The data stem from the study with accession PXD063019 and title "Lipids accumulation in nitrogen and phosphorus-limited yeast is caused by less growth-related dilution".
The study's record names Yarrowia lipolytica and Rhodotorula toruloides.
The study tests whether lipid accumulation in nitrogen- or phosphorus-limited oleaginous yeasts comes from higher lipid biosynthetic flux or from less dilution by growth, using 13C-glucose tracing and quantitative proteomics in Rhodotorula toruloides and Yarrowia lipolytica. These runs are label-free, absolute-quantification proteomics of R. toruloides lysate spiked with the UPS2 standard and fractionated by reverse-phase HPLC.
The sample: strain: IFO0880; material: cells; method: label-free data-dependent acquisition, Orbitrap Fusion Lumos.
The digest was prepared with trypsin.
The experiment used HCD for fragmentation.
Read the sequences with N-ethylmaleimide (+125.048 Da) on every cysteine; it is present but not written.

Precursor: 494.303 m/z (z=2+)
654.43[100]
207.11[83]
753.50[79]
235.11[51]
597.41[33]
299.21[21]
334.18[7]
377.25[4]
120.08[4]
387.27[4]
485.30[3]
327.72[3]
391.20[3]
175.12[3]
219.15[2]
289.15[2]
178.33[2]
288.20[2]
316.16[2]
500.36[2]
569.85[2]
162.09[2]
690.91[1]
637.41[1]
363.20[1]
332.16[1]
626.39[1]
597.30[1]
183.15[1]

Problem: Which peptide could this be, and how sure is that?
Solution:
* SFVGPIVLR (99%)

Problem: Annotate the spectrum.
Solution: 654.43 [y6] | 207.11 [a2] | 753.50 [y7] | 235.11 [b2] | 597.41 [y5] | 299.21 [y5^2] | 334.18 [b3] | 377.25 [y7^2] | 120.08 [imm. F] | 387.27 [y3] | 485.30 [p-H2O^2] | 327.72 [y6^2] | 391.20 [b4] | 175.12 [y1] | 288.20 [y2] | 316.16 [b3-H2O] | 500.36 [y4] | 637.41 [y6-NH3] | 363.20 [a4]